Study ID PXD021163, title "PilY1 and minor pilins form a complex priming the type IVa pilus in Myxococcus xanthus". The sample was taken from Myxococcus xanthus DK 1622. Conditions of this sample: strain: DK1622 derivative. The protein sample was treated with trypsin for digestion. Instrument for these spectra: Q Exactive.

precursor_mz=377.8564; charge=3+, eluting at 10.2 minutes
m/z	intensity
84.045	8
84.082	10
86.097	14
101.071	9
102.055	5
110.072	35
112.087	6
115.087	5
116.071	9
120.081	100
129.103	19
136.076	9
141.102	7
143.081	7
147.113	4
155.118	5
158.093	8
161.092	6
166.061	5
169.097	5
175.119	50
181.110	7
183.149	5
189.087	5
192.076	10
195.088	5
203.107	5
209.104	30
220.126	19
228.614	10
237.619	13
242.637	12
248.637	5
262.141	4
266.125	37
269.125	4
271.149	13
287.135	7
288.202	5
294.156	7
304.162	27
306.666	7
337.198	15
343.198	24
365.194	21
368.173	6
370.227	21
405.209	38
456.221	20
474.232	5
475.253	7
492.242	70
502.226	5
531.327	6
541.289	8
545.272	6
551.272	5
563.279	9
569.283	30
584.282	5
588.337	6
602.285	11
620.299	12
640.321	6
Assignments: immonium E-18 = 84.045, immonium E = 102.055, immonium H = 110.072, immonium R-17 = 112.087, immonium F = 120.081, y_1-17 = 158.093, internal ST-28 = 161.092, y_1 = 175.119, a_2 = 181.110, internal ST = 189.087, internal HG = 195.088, y_3^2+ = 203.107, b_2 = 209.104, y_4-18^2+ = 237.619, b_3 = 266.125, y_2-17 = 287.135, internal HGV = 294.156, y_2 = 304.162, a_4 = 337.198, b_4 = 365.194, y_3 = 405.209, y_4-18 = 474.232, y_4 = 492.242, a_6 = 541.289, y_5-18 = 545.272, b_6-18 = 551.272, y_5 = 563.279, b_6 = 569.283, y_6-18 = 602.285, y_6 = 620.299, b_7 = 640.321
Possible identities: {"AHGVFGASTER": "99%"}
Mods: none; Theoretical neutral mass: 1130.5469 Da; Bond coverage: 9 of 10; Protein match: TonB dependent receptor (MXAN_5023, Q1D2E5); Location: 256-266; Precursor neutral mass: 1130.547 Da; Order taken from the database: A1-H2